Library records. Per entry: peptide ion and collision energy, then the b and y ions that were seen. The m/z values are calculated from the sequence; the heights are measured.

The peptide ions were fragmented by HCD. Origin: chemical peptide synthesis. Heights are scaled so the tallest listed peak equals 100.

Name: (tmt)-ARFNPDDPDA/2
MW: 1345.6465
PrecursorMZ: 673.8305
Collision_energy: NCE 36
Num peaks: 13
205.082 1 y2
301.207 1 b1
302.135 9 y3
408.240 2 b5^2
417.162 1 y4
457.308 1 b2
465.753 28 b6^2
523.267 100 b7^2
571.793 2 b8^2
629.307 8 b9^2
718.420 2 b4
930.500 2 b6
1045.526 4 b7

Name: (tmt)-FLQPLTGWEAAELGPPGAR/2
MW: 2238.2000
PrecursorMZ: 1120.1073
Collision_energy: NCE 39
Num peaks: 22
175.119 14 y1
377.239 100 b1
400.230 5 y4
490.323 89 b2
497.283 19 y5
554.305 20 y6
618.381 81 b3
667.389 29 y7
715.434 3 b4
796.431 5 y8
828.518 12 b5
867.468 10 y9
929.566 7 b6
938.505 23 y10
986.587 6 b7
1067.548 8 y11
1253.627 8 y12
1301.709 5 b9
1310.649 20 y13
1411.696 15 y14
1524.781 5 y15
1621.833 45 y16

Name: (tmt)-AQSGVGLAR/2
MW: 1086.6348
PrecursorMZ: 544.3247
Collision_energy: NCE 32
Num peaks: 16
175.119 83 y1
246.156 5 y2
301.207 27 b1
359.240 2 y3
416.262 7 y4
429.266 18 b2
515.330 3 y5
516.298 13 b3
572.352 14 y6
573.319 26 b4
659.383 26 y7
672.388 40 b5
729.409 100 b6
787.442 44 y8
842.493 67 b7
913.530 57 b8

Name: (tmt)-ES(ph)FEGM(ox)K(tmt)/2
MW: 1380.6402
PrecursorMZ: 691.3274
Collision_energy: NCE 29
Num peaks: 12
359.213 100 b1
376.276 58 y1
523.311 10 y2
526.211 58 b2
580.333 65 y3
673.280 20 b3
709.375 25 y4
802.322 41 b4
856.444 57 y5
859.344 7 b5
1006.379 7 b6
1023.442 8 y6

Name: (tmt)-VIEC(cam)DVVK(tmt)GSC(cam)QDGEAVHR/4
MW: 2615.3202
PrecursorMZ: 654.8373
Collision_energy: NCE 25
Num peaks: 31
175.119 19 y1
312.178 17 y2
334.677 18 y6^2
392.191 10 y7^2
442.323 11 b2
482.283 22 y4
524.930 9 y12^3
536.235 9 y9^2
571.365 23 b3
590.975 13 y14^3
608.262 20 y11^2
611.326 17 y5
629.318 7 y15^3
668.347 38 y6
701.412 100 b8^2
729.923 22 b9^2
773.439 34 b10^2
783.374 40 y7
786.891 52 y12^2
814.743 12 b18^3
836.425 63 y13^2
846.423 77 b5
853.455 21 b11^2
885.960 12 y14^2
911.433 16 y8
917.484 11 b12^2
945.491 37 b6
974.997 13 b13^2
1068.029 12 b15^2
1071.464 11 y9
1215.517 16 y11

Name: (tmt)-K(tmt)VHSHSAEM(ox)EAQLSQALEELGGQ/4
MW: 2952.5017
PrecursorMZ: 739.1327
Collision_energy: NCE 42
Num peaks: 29
147.076 92 y1
204.098 46 y2
261.119 30 y3
294.218 8 b1^2
374.203 14 y4
378.898 8 b6^3
402.577 10 b7^3
412.281 7 b3^2
445.591 39 b8^3
455.797 11 b4^2
494.603 74 b9^3
524.327 38 b5^2
537.617 100 b10^3
561.296 74 b11^3
567.843 37 b6^2
587.428 22 b1
603.361 34 b7^2
603.982 55 b12^3
641.677 14 b13^3
667.883 84 b8^2
670.688 5 b14^3
686.497 9 b2
741.400 29 b9^2
805.922 47 b10^2
823.555 11 b3
841.440 64 b11^2
905.470 47 b12^2
910.587 7 b4
962.012 6 b13^2

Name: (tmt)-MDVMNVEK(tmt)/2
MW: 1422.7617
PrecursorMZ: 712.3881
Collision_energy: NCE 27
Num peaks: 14
361.211 29 b1
376.276 55 y1
476.238 100 b2
505.318 31 y2
575.306 33 b3
604.387 12 y3
706.347 25 b4
718.430 30 y4
820.389 15 b5
849.470 32 y5
919.458 19 b6
948.539 45 y6
1048.500 23 b7
1063.566 20 y7

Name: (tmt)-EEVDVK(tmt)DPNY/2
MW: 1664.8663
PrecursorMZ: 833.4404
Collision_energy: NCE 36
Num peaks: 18
296.124 1 y2
359.213 14 b1
393.177 5 y3
488.255 24 b2
579.842 10 b6^2
587.324 10 b3
637.356 100 b7^2
685.882 1 b8^2
702.351 57 b4
742.904 8 b9^2
801.419 17 b5
865.462 6 y5
964.530 9 y6
1079.557 4 y7
1158.677 1 b6
1178.625 2 y8
1273.704 4 b7
1307.668 2 y9

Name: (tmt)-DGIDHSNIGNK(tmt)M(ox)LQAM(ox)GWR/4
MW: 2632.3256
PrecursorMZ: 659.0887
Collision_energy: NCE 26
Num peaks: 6
384.198 100 b5^2
427.714 50 b6^2
484.735 50 b7^2
541.277 50 b8^2
630.330 50 b4
776.900 100 y11^2

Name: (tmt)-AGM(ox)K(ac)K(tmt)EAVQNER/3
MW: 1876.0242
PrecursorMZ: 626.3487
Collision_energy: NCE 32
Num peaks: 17
175.119 100 y1
301.207 25 b1
304.162 11 y2
418.204 8 y3
516.817 15 b5^2
546.263 9 y4
581.339 50 b6^2
601.838 16 y8^2
616.857 35 b7^2
645.331 13 y5
666.391 30 b8^2
686.891 16 y9^2
716.369 27 y6
730.421 18 b9^2
787.442 9 b10^2
788.919 11 y11^2
845.411 11 y7